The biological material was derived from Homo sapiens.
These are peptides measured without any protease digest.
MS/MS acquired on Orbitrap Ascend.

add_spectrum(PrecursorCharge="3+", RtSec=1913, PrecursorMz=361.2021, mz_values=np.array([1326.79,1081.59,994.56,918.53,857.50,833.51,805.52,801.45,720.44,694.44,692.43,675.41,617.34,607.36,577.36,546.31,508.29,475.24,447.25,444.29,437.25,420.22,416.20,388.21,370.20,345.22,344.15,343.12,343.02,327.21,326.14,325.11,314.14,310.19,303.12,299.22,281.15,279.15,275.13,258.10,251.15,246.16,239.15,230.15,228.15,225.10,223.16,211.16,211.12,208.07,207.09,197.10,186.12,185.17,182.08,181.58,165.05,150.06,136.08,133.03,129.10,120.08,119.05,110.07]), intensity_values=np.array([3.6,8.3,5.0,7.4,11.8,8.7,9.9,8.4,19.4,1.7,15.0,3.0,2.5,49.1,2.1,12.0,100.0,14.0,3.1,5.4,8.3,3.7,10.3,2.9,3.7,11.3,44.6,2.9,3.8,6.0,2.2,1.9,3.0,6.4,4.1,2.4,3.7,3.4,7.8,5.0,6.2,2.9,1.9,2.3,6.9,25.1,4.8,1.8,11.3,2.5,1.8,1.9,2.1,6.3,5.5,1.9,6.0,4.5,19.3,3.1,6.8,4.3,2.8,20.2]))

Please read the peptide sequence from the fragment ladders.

A neutral mass of 1080.584 Da follows from the precursor at m/z 361.2021 with charge 3+.

Here is the y series, read from the C-terminus and starting from water plus a proton (19.018):
y1 182.08: +163.06 = Y
y2 281.15: +99.07 = V
y3 437.25: +156.10 = R
y4 508.29: +71.04 = A
y5 607.36: +99.07 = V
y6 720.44: +113.08 = L/I
y7 857.50: +137.06 = H
y8 994.56: +137.06 = H
Remaining mass between the last y ion and MH+: 87.03 = S

b ladder from the N-terminus, baseline proton = 1.007:
b2 225.10: +224.09 = possibly H + S
b4 475.24: +250.14 = possibly H + L/I
b(n) 801.45: +326.21 = unidentified residues
Subtract the last b ion from the whole peptide (MH+, less water): 262.13 = possibly V + Y

Sequence matched: SHHLVARVY (theoretical mass 1080.583 Da). The mass differences alone cannot distinguish L from I.

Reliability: 0.99
Annotated peaks:
y1 182.08
y2 281.15
y3 437.25
y4 508.29
y5 607.36
y6 720.44
y7 857.50
y8 994.56
b2 225.10
b3(2+) 181.58
b4 475.24
b7 801.45
y3-17 420.22
b2-18 207.09
b3-18 344.15
a2 197.10
a4 447.25
p 1081.59
internal HL-28 223.16
internal AR 228.15
internal HL 251.15
internal HH 275.13
internal VAR 327.21
internal HHL 388.21
immonium H 110.07
immonium Y 136.08